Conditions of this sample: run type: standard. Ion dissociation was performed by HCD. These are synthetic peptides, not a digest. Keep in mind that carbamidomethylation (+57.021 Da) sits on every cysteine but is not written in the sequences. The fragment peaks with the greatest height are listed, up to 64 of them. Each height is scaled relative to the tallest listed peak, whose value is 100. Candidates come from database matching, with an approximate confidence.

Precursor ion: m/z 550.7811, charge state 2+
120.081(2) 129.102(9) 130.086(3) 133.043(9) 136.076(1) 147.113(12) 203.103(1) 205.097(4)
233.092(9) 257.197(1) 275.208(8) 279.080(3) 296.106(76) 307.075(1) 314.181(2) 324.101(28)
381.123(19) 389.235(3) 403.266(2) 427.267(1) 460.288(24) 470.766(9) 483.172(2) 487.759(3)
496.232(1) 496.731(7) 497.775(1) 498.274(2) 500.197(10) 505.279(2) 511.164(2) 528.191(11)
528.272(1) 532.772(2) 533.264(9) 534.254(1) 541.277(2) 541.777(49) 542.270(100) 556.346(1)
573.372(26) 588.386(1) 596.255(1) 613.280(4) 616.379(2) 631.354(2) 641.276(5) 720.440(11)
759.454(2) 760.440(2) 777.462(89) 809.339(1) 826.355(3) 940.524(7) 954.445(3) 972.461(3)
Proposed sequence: CYGFLGQKK (very high, 99%)
Mods: only the fixed ones
Elemental formula: C50H77N13O13S
Calculated monoisotopic mass: 1099.5485 Da
Precursor error: -0.7 ppm
Intensity explained: 90%
Cleavages seen: 8 of 8
Observed mass: 1099.548 Da
Order taken from the database: none
Annotation: 542.270 = p-17^2, 777.462 = y7, 296.106 = a2, 541.777 = p-18^2, 324.101 = b2, 573.372 = y5, 460.288 = y4, 381.123 = b3, 147.113 = y1, 720.440 = y6, 528.191 = b4, 500.197 = a4, 129.102 = y1-18, 133.043 = a1, 470.766 = y8^2, 275.208 = y2, 940.524 = y8, 641.276 = b5, 205.097 = int GF, 613.280 = a5, 826.355 = b7, 130.086 = y1-17, 389.235 = y7^2, 954.445 = b8, 120.081 = imm. F, 760.440 = y7-17, 403.266 = y3, 314.181 = int GQK, 427.267 = int LGQK, 136.076 = imm. Y, 556.346 = y5-17, 257.197 = y2-18